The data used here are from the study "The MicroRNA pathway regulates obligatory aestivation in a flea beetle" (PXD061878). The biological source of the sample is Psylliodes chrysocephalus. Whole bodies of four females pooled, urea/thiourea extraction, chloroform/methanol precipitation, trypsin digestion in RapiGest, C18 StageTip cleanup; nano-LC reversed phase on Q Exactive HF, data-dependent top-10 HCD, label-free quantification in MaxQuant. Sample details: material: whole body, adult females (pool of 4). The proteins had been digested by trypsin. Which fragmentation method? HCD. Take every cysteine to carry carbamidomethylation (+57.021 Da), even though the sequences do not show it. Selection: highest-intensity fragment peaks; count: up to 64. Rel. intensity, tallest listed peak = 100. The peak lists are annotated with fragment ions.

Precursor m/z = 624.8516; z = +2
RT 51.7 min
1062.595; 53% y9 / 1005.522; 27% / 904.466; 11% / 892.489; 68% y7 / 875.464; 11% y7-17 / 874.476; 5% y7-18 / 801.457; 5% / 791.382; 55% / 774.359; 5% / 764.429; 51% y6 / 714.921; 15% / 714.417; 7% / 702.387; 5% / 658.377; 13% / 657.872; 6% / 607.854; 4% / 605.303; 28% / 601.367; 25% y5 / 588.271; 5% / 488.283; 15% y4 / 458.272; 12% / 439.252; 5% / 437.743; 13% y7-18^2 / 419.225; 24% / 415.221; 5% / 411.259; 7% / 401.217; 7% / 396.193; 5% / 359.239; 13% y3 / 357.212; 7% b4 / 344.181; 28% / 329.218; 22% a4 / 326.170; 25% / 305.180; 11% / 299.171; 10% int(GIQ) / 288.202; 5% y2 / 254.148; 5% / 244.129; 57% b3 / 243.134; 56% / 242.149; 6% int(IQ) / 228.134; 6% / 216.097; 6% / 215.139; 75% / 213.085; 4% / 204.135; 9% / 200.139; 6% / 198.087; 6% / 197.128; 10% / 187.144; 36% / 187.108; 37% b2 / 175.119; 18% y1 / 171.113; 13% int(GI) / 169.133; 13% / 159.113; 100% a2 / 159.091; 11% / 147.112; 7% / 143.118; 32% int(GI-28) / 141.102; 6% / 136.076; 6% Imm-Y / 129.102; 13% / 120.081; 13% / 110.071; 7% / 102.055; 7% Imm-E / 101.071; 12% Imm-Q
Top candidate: SVGIQYLEAIR
Confidence: 99%
Modifications: none
Mass error: +1.0 ppm
Backbone bonds with an ion: 9 of 10
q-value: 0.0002
Protein: N-acyl-aliphatic-L-amino acid amidohydrolase (PSYICH_LOCUS15695, A0A9P0DDZ4)
Organism: Psylliodes chrysocephalus
Probable co-eluting peptide: LETIWWNTGK/2 at m/z 624.33, with y1 147.11, y2 204.14, b2 243.13, y3 305.18, b3 344.18, y4 419.23, y5 605.30, y6 791.38, y7 904.47